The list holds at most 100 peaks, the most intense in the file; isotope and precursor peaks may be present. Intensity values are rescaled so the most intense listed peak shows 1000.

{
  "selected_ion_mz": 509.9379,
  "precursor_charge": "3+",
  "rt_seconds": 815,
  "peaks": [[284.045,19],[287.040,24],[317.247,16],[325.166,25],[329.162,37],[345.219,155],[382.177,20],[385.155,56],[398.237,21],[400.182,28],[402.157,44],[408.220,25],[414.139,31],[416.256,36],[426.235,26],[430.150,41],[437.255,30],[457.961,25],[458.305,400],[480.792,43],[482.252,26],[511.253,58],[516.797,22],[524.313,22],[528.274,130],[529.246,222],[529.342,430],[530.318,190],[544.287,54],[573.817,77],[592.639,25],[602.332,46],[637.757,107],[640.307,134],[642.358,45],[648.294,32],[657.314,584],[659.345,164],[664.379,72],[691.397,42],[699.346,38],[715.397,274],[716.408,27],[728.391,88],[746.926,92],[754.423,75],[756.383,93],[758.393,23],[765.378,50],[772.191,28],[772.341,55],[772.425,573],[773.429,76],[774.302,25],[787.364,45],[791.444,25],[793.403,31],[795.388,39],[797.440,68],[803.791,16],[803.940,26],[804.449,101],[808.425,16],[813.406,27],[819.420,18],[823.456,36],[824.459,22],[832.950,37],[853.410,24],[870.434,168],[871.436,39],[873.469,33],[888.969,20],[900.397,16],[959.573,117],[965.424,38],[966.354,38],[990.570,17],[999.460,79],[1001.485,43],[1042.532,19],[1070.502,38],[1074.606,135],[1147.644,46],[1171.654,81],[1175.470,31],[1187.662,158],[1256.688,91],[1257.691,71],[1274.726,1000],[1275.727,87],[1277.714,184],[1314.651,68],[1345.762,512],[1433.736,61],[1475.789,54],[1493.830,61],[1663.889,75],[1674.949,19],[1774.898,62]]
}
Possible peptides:
#1 KVNADEVGGEALGRL, probability 99%
Modified residues: none; Formula: C64H110N20O23; Monoisotopic mass: 1526.8053 Da; Cleavages seen: 8 of 14; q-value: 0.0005; Measured neutral mass: 1526.792 Da; Residues the ladder does not order: K1-D5, G13-L15
Explained peaks:
b6 657.314
y8 772.425
y5 529.342
y4 458.305
y7 715.397
b9 870.434
y3 345.219
b5 528.274
b7 756.383
a7 728.391
b10 999.460
y8 isotope 773.429
y8-H2O 754.423
internal NADE 430.150
b8-H2O 795.388
b9 isotope 871.436
b11 1070.502
b6^2+ 329.162
internal VNAD 400.182
b8 813.406

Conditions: Material from Mus musculus was analysed. Proteolytic digestion was not part of the sample preparation. Source instrument: timsTOF Pro.